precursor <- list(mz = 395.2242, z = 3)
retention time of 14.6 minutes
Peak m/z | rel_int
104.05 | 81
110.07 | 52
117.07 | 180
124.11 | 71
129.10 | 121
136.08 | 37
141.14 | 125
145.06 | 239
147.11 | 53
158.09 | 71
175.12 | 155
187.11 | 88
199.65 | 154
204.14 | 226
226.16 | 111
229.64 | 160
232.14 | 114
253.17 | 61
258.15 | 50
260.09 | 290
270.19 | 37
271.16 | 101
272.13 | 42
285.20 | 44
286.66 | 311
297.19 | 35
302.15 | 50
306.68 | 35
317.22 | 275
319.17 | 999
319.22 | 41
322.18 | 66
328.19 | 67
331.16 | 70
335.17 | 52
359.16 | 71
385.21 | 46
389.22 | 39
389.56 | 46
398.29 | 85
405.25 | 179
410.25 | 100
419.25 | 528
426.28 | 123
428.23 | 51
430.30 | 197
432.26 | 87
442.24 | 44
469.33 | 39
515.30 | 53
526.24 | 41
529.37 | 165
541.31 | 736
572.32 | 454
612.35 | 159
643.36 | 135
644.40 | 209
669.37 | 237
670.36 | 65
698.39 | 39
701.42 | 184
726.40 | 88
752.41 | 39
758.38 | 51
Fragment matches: 175.12 [y1 +R], 232.14 [y2 +G], 319.17 [y3 +S], 432.26 [y4 +L], 515.30 [y5 +T(-h2o)], 258.15 [y5^2+], 572.32 [y6 +G], 286.66 [y6^2+], 643.36 [y7 +A], 322.18 [y7^2+], 758.38 [y8 +D], 270.19 [b2 +LR], 426.28 [b4 +GV], 541.31 [b5 +D], 271.16 [b5^2+], 612.35 [b6 +A], 306.68 [b6^2+], 669.37 [b7 +G], 752.41 [b8 +T(-h2o)], 158.09 [y1-NH3], 302.15 [y3-NH3], 253.17 [b2-NH3], 398.29 [a4], 389.22 [parent-H2O^3+], 117.07 [int SG-CO], 145.06 [int SG], 272.13 [int GVD], 428.23 [int RGVD], 389.56 [parent-H2O^3+ M+1]
Call: LRGVDAGT(-h2o)LSGR
Est. probability: 0.90
Chemical formula: C49H86N18O16
Precursor error: +3.2 ppm
Backbone bonds with an ion: 9 of 11
Taxon: Methanococcus maripaludis

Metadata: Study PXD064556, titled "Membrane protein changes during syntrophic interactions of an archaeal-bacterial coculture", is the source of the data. Species in the dataset: Nitratidesulfovibrio vulgaris str. Hildenborough and Methanococcus maripaludis S2. Sample conditions: material: whole cells; medium: CCMA medium, anaerobic, 37 °C; time: stationary phase. Peptides were generated by digestion with trypsin. Which instrument and fragmentation? Orbitrap Exploris 480 and HCD.